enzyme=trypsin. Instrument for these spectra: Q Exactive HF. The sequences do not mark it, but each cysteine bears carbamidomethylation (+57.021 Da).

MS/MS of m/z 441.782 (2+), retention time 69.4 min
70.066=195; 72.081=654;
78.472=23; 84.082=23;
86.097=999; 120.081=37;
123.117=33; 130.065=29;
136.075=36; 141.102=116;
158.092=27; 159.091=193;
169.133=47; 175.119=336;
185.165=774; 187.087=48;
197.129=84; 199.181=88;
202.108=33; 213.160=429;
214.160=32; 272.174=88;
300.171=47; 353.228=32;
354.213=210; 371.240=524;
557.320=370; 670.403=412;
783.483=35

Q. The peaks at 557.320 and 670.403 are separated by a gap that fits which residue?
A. A residue mass of 113.084, that of leucine or isoleucine (L/I), matches the observed gap of 113.083.

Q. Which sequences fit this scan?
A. VLLWPVR
Confidence: 0.98

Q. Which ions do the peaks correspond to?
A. imm P at 70.066 | imm V at 72.081 | imm L/I at 86.097 | y1-NH3 at 158.092 | imm W at 159.091 | PV-CO internal at 169.133 | y1 at 175.119 | a2 at 185.165 | PV internal at 197.129 | b2 at 213.160 | LW-CO internal at 272.174 | LW internal at 300.171 | y3-H2O at 353.228 | y3-NH3 at 354.213 | y3 at 371.240 | y4 at 557.320 | y5 at 670.403 | y6 at 783.483

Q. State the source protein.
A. Exodeoxyribonuclease 7 large subunit (xseA, A0A1I7NLL0, Hyphomicrobium facile), residues 178 to 184.

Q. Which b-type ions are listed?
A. b2.